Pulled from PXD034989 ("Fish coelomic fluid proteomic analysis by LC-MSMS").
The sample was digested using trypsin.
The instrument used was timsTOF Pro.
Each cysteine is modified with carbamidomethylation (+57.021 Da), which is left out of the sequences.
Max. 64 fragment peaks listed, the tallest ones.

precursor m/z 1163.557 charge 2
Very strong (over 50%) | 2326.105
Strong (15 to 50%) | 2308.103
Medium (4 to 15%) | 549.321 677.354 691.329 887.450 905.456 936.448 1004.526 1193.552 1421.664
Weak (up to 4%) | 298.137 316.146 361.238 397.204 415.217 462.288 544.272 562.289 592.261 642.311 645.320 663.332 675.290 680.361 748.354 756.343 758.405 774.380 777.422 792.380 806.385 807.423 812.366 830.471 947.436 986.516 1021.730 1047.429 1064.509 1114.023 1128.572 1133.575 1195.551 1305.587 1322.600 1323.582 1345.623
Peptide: VESVFETIVEEQEEESTLTK
Confidence: 99%
Modifications: none
Cleavages seen: 15 of 19
Residues the ladder does not order: E2-S3, L18-K20
Annotated peaks:
b3-H2O 298.14
b3 316.15
y3 361.24
b4-H2O 397.20
b4 415.22
y4 462.29
b5-H2O 544.27
y5 549.32
b5 562.29
a6 663.33
b6 691.33
b7-H2O 774.38
b7 792.38
y7 807.42
b8-H2O 887.45
b8 905.46
y8 936.45
y16-H2O++ 947.44
b9-H2O 986.52
b9 1004.53
y9 1064.51
y19++ 1114.02
b10 1133.58
y10 1193.55
y11-NH3 1305.59
y11 1322.60
y12 1421.66
p 2326.11